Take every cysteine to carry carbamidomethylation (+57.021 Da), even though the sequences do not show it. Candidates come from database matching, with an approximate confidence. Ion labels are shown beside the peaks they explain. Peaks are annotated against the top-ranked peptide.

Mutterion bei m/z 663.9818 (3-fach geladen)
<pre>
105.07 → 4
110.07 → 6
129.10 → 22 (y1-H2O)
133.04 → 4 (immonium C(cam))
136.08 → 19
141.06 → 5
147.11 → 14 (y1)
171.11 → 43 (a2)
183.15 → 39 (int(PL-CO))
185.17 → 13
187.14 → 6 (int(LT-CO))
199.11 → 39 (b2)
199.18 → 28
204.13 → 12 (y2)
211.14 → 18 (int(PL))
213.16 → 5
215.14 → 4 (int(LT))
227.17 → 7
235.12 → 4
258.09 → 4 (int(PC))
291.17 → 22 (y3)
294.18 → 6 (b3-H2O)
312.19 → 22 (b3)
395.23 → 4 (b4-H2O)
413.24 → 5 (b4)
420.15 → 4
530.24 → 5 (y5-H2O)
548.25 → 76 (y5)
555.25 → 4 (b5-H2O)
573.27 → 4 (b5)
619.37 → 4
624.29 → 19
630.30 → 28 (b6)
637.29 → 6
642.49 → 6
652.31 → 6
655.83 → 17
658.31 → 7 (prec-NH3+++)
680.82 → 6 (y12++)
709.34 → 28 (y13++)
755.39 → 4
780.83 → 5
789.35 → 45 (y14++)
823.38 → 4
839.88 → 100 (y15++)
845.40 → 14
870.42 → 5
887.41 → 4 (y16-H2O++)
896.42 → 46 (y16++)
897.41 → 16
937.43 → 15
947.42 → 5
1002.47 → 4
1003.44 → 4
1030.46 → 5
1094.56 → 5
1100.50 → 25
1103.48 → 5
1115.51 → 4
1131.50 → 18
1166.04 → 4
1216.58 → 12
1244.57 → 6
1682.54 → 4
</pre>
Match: TPLTCGCAQRPSIPCSGK, probability 99%
Formula: C80H136N26O27S3
Mass error: +0.3 ppm
Matched intensity: 66%
Bond coverage: 9 of 17

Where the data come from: Source organism: Homo sapiens. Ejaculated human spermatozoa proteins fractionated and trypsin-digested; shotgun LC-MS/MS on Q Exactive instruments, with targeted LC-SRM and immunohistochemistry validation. Sample conditions: material: ejaculated spermatozoa. Proteolysis: trypsin. Fragmentation: HCD.